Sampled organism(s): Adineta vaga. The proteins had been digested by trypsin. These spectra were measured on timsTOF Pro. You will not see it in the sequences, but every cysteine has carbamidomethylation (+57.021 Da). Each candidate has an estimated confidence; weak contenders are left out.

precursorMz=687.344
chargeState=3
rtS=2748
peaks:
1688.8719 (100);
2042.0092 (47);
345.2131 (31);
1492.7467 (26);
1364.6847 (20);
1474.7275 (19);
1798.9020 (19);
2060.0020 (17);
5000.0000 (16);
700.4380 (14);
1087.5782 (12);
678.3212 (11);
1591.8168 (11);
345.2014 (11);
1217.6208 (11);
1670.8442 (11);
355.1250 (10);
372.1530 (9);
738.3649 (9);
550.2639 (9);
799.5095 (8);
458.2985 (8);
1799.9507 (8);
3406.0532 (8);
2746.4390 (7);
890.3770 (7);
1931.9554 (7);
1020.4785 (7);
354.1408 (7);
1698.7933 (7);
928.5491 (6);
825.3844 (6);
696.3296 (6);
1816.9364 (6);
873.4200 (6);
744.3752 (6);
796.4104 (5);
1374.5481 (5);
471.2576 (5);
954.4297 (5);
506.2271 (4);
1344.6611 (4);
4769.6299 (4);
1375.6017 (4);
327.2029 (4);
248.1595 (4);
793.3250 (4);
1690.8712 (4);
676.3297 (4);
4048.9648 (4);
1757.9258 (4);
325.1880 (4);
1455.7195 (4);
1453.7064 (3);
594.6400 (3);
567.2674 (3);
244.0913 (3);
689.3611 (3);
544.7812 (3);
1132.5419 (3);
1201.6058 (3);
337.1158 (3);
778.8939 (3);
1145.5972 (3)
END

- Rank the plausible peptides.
  * QDQPVQFECEVNKIPTK, probability 0.99

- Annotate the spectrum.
  b2 (244.0913) | y2 (248.1595) | int. QPV (325.1880) | y3-H2O (327.2029) | y3 (345.2131) | b3-H2O (354.1408) | b3-NH3 (355.1250) | b3 (372.1530) | y4 (458.2985) | int. EVNK (471.2576) | b5-H2O (550.2639) | b6-H2O (678.3212) | b6 (696.3296) | y6 (700.4380) | y12-NH3^2 (738.3649) | y13^2 (796.4104) | y7 (799.5095) | b7-H2O (825.3844) | y8 (928.5491) | b8-H2O (954.4297) | y10 (1217.6208) | y11 (1364.6847) | y12-H2O (1474.7275) | y12 (1492.7467) | y13 (1591.8168) | y14-H2O (1670.8442) | y14 (1688.8719) | b14-NH3 (1698.7933) | y15-H2O (1798.9020) | y15 (1816.9364) | y16 (1931.9554) | p (2060.0020)

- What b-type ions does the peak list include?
  b2, b3 and b6.

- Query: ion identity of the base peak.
  It is y14 at m/z 1688.8719: the last 14 residues (PVQFECEVNKIPTK), charge 1+.

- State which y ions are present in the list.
  y2, y3, y4, y6, y7, y8, y10, y11, y12, y13, y14, y15 and y16.